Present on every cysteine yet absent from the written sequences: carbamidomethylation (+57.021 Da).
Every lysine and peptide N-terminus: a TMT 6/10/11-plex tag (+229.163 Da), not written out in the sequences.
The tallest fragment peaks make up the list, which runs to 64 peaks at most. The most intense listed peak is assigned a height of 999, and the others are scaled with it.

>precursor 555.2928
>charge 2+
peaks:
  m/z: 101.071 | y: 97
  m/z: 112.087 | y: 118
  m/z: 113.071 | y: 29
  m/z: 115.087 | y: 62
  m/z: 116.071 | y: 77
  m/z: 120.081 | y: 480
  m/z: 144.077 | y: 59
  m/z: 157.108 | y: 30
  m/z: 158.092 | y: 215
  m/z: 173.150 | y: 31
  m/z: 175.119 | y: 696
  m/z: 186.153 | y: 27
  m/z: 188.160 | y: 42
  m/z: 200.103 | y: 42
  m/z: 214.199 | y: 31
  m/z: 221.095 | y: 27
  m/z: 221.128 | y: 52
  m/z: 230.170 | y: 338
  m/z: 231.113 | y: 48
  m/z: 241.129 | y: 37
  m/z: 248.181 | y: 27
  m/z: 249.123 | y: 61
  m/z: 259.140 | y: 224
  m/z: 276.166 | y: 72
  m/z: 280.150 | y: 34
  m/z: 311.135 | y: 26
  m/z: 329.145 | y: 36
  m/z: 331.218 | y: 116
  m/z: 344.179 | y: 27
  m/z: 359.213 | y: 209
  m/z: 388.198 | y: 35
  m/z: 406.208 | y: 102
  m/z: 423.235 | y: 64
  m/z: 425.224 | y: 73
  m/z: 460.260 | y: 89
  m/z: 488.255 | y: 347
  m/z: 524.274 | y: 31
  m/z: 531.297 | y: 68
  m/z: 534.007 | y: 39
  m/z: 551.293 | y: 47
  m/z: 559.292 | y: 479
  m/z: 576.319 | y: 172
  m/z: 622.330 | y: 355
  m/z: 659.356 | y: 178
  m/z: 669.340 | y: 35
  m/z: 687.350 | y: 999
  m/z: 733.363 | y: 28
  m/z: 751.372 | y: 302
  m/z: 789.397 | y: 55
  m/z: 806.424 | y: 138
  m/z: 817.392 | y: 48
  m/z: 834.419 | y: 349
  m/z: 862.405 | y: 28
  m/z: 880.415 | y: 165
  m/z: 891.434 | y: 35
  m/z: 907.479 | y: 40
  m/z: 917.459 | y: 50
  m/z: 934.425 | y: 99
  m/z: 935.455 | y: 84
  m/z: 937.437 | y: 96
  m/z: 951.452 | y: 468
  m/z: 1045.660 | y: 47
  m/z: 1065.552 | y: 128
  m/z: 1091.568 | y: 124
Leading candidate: EEAQFTR
Estimated confidence: 0.99
Modifications: only the fixed ones
Chemical formula: C45[13C]4H77N12[15N]O16
Calculated monoisotopic mass: 1108.5716 Da
Error: -0.5 ppm
Share of listed intensity explained: 75%
Backbone bonds with an ion: 6 of 6
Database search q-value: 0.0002
Protein match: Inosine-5'-monophosphate dehydrogenase (guaB, P65169)
Protein's organism: Staphylococcus aureus
Neutral mass: 1108.571 Da
Labelled peaks: imm Q at 101.07; imm R-NH3 at 112.09; imm F at 120.08; y1-H2O at 157.11; y1-NH3 at 158.09; y1 at 175.12; int. AQ at 200.10; int. FT-CO at 221.13; cleaved tag at 230.17; int. FT-H2O at 231.11; int. FT at 249.12; y2-NH3 at 259.14; y2 at 276.17; int. EAQ-H2O at 311.14; int. EAQ at 329.15; a1 at 331.22; b1 at 359.21; y3-NH3 at 406.21; y3 at 423.24; a2 at 460.26; b2 at 488.26; a3 at 531.30; y4 at 551.29; b3 at 559.29; y5 at 622.33; a4 at 659.36; b4-H2O at 669.34; b4 at 687.35; y6-H2O at 733.36; y6 at 751.37; a5 at 806.42; b5-NH3 at 817.39; b5 at 834.42; b6-H2O at 917.46

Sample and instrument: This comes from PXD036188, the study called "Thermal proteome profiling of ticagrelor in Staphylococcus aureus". Organism: Staphylococcus aureus. Experimental condition: tmt mix: ticagrelor doses and temperatures (2D thermal proteome profiling). The proteins were cleaved with trypsin. Acquired on Q Exactive.